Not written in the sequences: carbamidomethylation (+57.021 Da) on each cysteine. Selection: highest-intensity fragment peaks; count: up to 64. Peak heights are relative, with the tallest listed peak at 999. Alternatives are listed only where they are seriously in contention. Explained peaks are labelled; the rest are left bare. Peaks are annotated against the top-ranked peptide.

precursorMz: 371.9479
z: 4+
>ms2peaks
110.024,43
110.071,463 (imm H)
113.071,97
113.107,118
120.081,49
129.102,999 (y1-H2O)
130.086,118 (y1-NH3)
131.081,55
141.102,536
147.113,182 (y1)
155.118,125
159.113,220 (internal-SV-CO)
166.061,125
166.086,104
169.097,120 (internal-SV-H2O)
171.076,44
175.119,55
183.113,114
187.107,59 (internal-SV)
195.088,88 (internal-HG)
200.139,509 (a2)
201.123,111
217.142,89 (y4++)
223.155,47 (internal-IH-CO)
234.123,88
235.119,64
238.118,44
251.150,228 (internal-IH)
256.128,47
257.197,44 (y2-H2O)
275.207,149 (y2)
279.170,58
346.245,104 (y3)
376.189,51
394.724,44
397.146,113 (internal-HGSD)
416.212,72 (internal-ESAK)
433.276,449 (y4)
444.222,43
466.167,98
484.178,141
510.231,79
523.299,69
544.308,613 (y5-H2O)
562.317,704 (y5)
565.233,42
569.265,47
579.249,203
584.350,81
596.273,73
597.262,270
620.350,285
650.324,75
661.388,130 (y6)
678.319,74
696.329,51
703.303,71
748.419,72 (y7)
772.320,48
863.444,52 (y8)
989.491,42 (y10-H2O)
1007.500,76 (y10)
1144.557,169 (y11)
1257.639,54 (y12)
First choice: NIIHGSDSVESAKK
Confidence in the match: 0.99
Alternatives: nothing close
Cleavages seen: 11 of 13 | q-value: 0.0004

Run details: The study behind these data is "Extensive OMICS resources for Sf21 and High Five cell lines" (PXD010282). The study's record names Spodoptera frugiperda and Trichoplusia ni. Experimental condition: strain: Sf21; material: cells; extract: tryptic peptides, high pH reversed-phase prefractionated; method: MaxQuant Andromeda peak list, HCD FTMS. Protease for the digest: trypsin. Where isotope peaks gave a fragment's charge, it was converted to its singly charged m/z.